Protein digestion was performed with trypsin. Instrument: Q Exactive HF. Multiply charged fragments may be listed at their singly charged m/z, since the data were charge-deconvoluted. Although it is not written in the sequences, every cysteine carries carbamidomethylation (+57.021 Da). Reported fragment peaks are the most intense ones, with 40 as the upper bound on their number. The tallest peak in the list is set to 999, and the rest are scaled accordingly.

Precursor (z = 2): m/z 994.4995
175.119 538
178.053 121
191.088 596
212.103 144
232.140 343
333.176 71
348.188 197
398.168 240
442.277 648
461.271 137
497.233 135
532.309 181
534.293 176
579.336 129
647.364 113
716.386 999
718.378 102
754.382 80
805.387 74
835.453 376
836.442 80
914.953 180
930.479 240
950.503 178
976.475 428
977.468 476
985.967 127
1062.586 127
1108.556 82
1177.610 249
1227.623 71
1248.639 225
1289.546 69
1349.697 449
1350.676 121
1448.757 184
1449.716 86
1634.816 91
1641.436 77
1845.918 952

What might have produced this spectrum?
AAPNGEVTADQVANAHPAVR [very strong]

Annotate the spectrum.
175.119 [y1] | 442.277 [y4] | 579.336 [y5] | 835.453 [y8] | 1062.586 [y10] | 1177.610 [y11] | 1248.639 [y12] | 1349.697 [y13] | 1448.757 [y14] | 1634.816 [y16] | 1845.918 [y18] | 914.953 [y18-NH3++] | 212.103 [internal PN] | 398.168 [internal PNGE] | 497.233 [internal PNGEV]

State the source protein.
5'-deoxynucleotidase (yfbR, A0ABY3ZF04), residues 90 to 109.

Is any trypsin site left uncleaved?
Zero.

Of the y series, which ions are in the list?
y1, y4, y5, y8, y10, y11, y12, y13, y14, y16 and y18.